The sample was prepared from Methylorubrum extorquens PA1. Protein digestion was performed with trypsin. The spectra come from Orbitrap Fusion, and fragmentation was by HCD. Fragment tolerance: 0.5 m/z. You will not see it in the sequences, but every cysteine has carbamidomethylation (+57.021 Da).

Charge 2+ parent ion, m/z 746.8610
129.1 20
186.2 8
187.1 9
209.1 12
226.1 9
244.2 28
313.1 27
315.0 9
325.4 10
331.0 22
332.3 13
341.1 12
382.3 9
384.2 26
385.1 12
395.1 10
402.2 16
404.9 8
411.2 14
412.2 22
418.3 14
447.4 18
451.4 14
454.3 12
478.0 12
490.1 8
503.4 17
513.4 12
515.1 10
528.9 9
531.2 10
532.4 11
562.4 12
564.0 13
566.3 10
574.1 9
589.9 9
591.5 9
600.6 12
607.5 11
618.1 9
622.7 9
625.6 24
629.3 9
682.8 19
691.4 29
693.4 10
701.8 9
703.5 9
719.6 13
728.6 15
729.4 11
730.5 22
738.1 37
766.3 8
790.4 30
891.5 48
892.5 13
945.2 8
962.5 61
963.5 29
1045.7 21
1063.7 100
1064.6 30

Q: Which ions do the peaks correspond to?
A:
129.1 → b2+
186.2 → y2-H2O+
226.1 → b3-H2O+
244.2 → b3+
332.3 → y3+
402.2 → a5+
412.2 → b5-H2O+
447.4 → y4+
503.4 → a6+
531.2 → b6+
532.4 → y10++
562.4 → y5+
625.6 → y12++
691.4 → y6+
703.5 → b8+
738.1 → p-H2O++
790.4 → y7+
891.5 → y8+
892.5 → y8+ isotope
962.5 → y9+
963.5 → y9+ isotope
1063.7 → y10+
1064.6 → y10+ isotope

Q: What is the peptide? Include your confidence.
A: {"GADSVTATVEDDKGK": "confident"}

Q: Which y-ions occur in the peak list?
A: y3, y4, y5, y6, y7, y8, y9, y10 and y12.

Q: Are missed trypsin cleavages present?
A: It contains 1, located after K13.

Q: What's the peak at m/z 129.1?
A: m/z 129.1 is assigned as b2+, that is, the first 2 residues (GA), charge 1+.

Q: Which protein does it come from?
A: Dihydrolipoyl dehydrogenase (pdhD, Q8KTE6), residues 257 to 271 (shared; other genes: 2).